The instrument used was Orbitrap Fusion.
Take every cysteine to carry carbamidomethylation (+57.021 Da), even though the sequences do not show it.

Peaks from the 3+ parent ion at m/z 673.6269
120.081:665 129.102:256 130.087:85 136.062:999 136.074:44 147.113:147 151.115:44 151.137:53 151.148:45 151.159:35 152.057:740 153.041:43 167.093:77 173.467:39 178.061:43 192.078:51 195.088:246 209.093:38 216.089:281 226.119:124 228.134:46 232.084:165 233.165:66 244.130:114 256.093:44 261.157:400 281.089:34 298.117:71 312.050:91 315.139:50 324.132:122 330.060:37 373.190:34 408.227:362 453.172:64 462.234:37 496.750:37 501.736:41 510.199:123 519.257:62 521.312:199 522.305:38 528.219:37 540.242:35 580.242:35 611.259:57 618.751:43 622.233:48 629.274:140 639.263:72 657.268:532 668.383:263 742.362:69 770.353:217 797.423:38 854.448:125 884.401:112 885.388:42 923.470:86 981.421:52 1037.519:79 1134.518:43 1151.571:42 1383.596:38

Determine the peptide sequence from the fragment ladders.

At charge 3+, a precursor m/z of 673.6269 gives a neutral mass of 2017.859 Da.

The y-ion series, read from the C-terminus, with a start of 19.018 (water plus a proton):
y1 147.113: +128.095 = K
y2 261.157: +114.044 = N
y3 408.227: +147.070 = F
y4 521.312: +113.085 = L/I
y5 668.383: +147.071 = F
y6 797.423: +129.040 = E
y7 854.448: +57.025 = G
From the final y ion to the whole peptide (MH+): 1164.42 = an open gap

Beginning at a proton (1.007), read the b ions from the N-terminus:
b2 195.088: +194.081 = possibly G + H (order not shown)
b3 324.132: +129.044 = E
b4 453.172: +129.040 = E
b5 510.199: +57.027 = G
b6 657.268: +147.069 = F
b7 770.353: +113.085 = L/I
b8 884.401: +114.048 = N

Between the cleavages of b 884.401 and y 854.448, by the precursor mass: 281.02 = an open gap

That gives <194.081>EEGFLN<281.02>GEFLFNK; these steps do not settle the rest. Leu and Ile weigh the same, so both are written L.

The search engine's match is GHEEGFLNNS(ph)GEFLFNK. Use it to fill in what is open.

GH accounts for the 194.081 gap (calc. 194.080).
NS(ph) accounts for the 281.02 gap (calc. 281.041).
Calculated mass 2017.857 Da; observed 2017.859 Da.

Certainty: 99%
Marked peaks: Imm-F (120.081) | y1-H2O+ (129.102) | y1-NH3+ (130.087) | y1+ (147.113) | a2+ (167.093) | b2+ (195.088) | LN internal (228.134) | y2-NH3+ (244.130) | y2+ (261.157) | b3+ (324.132) | y3+ (408.227) | b4+ (453.172) | y8-H3PO4++ (462.234) | b5+ (510.199) | y9-H3PO4++ (519.257) | y4+ (521.312) | a6+ (629.274) | b6-H2O+ (639.263) | b6+ (657.268) | y5+ (668.383) | a7+ (742.362) | b7+ (770.353) | y6+ (797.423) | y7+ (854.448) | b8+ (884.401) | y8-H3PO4+ (923.470) | y16++ (981.421) | y9-H3PO4+ (1037.519) | y10-H3PO4+ (1151.571)